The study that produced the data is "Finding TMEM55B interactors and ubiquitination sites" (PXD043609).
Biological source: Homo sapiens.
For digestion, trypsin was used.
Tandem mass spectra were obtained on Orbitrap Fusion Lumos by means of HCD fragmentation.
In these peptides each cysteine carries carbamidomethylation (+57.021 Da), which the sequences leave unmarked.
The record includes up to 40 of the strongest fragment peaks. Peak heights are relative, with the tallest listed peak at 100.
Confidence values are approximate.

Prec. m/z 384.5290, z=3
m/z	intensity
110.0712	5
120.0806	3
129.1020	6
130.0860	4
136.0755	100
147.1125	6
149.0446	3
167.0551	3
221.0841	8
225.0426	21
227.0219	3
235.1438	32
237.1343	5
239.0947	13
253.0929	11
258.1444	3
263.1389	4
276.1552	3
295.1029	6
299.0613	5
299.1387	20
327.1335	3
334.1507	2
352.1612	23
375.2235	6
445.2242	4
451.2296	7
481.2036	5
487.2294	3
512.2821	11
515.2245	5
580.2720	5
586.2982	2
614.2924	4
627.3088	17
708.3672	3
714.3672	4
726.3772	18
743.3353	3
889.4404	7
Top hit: VYYVDHVEK, probability 99%
Precursor mass error: -0.6 ppm | Matched intensity: 77% | Organism: Homo sapiens
Fragment matches: y(1) = 147.11; y(2) = 276.16; y(3) = 375.22; y(4) = 512.28; y(5) = 627.31; y(6) = 726.38; y(7) = 889.44; y(7)^2 = 445.22; b(2) = 263.14; y(1)-H2O = 129.10; y(1)-NH3 = 130.09; y(2)-H2O = 258.14; y(6)-H2O = 708.37; a(2) = 235.14; internal HV = 237.13; internal DH = 253.09; internal YY-CO = 299.14; internal YY = 327.13; internal VDH = 352.16; internal VDHV = 451.23; internal DHVE = 481.20; internal YVDH = 515.22; imm H = 110.07; imm Y = 136.08